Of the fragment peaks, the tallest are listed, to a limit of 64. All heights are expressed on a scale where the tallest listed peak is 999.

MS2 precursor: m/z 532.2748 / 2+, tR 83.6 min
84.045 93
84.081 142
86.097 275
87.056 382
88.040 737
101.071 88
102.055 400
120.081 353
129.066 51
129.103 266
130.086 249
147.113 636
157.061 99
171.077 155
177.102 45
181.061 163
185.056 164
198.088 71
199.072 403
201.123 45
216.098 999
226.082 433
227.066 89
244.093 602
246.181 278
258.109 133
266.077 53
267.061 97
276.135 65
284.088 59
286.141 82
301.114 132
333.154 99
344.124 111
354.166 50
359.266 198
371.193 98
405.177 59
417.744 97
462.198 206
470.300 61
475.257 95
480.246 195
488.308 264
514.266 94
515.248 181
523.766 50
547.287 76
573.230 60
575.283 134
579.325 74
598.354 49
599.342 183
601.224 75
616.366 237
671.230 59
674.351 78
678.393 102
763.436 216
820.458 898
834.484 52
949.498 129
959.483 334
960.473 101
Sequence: NEGFQELVK, probability 99%
PTMs: none; Molecular formula: C47H74N12O16; Bonds covered: 8 of 8; From protein: Elongation factor Ts (tsf, P64054); Residues: 86-94; Neutral mass: 1062.535 Da; Stretches of unproven order: none
Ions assigned:
84.045,Imm-E-H2O
84.081,Imm-K-NH3
86.097,Imm-L/I
87.056,a1
101.071,Imm-Q
102.055,Imm-E
120.081,Imm-F
129.103,y1-H2O
130.086,y1-NH3
147.113,y1
216.098,a2
226.082,b2-H2O
227.066,b2-NH3
244.093,b2
246.181,y2
258.109,internal-QE
276.135,internal-FQ
284.088,b3-NH3
301.114,b3
333.154,internal-GFQ
359.266,y3
371.193,internal-QEL
405.177,internal-FQE
462.198,internal-EGFQ
470.300,y4-H2O
475.257,y8++
488.308,y4
523.766,parent-NH3++
598.354,y5-H2O
599.342,y5-NH3
616.366,y5
763.436,y6
820.458,y7
949.498,y8

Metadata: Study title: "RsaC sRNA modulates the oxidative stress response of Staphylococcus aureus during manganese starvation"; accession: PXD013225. The analysed material came from Staphylococcus aureus. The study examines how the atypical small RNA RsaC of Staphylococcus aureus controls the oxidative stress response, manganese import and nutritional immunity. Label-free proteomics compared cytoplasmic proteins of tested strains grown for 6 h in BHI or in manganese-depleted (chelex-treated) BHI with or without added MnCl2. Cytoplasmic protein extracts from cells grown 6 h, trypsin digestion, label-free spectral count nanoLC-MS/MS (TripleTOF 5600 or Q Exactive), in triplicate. Recorded for this sample: material: cytoplasmic proteins; method: label-free nanoLC-MS/MS. Protein digestion was performed with trypsin.